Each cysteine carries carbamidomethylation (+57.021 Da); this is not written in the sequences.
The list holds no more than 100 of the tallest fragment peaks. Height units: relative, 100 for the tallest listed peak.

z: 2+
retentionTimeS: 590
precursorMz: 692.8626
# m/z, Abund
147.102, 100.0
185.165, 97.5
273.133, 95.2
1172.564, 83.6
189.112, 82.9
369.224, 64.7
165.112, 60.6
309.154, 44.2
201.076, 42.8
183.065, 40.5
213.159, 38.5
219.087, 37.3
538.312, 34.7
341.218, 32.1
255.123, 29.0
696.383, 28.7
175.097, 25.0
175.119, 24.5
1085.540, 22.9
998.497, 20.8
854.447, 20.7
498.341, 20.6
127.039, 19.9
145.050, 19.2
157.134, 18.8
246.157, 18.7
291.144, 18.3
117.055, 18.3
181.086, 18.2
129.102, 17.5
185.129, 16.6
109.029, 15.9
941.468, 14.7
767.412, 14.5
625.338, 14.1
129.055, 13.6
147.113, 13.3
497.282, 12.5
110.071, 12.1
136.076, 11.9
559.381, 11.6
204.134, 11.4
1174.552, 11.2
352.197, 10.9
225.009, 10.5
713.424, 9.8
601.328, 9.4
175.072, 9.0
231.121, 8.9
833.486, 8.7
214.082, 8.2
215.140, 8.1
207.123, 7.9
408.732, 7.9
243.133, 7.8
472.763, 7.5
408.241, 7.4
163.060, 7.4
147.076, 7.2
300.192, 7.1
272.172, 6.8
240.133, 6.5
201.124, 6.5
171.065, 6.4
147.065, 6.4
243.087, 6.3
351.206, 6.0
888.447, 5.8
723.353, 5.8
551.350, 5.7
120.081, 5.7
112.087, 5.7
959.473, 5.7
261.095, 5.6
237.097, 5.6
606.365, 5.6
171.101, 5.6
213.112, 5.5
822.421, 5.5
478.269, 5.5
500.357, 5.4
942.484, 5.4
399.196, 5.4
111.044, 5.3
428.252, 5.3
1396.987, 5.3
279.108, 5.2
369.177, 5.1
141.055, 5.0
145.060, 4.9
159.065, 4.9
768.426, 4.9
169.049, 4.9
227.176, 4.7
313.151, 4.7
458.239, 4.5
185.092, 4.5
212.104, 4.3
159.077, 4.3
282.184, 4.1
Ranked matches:
#1 VISSGSSAAQQPPR [0.99]
Mods: none | Chemical formula: C57H97N19O21 | Precursor mass error: +0.0 ppm | Cleavages seen: 12 of 13 | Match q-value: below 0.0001 | Source protein: Dynein heavy chain (CHLRE_01g021950v5, A0A2K3E6A9) | Residues: 1941-1954 | Measured neutral mass: 1383.711 Da
Marked peaks:
112.087 Imm-R-NH3
175.119 y1
185.165 a2
213.159 b2
272.172 y2
282.184 b3-H2O
300.192 b3
352.197 y3-NH3
369.224 y3
399.196 int. AAQQ
497.282 y4
625.338 y5
696.383 y6
767.412 y7
854.447 y8
888.447 b10
941.468 y9
998.497 y10
1085.540 y11
1172.564 y12

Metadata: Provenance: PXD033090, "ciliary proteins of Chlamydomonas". Species of origin: Chlamydomonas reinhardtii. Sample details: strain: 21gr (CC-1690, mt+); genotype: wild type; material: cilia. Digestion protease: trypsin. Spectra were recorded on Q Exactive HF using HCD fragmentation.